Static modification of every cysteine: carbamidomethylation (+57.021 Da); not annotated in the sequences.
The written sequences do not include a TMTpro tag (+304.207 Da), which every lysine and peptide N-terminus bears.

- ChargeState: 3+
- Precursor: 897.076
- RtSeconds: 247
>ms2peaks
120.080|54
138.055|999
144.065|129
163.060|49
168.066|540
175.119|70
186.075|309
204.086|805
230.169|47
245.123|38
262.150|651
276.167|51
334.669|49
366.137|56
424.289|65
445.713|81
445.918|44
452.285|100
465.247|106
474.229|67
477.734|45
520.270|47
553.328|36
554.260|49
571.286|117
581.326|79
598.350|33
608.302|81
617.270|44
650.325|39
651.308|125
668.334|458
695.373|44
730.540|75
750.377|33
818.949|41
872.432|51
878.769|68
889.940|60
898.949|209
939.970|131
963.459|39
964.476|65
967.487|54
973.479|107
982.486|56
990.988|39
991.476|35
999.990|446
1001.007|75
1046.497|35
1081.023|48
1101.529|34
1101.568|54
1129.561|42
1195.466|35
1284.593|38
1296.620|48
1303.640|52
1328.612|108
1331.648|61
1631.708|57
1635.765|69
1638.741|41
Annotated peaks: nothing assigned
Likeliest peptide: none found

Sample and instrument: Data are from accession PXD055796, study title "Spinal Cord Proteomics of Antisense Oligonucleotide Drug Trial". Species: Homo sapiens. Recorded for this sample: run type: fraction series; material: spinal cord tissue; extract: high-pH reversed-phase peptide fraction; fraction: 56. Enzyme used for proteolysis: trypsin. Fragment spectra were generated by HCD and measured on Orbitrap Astral.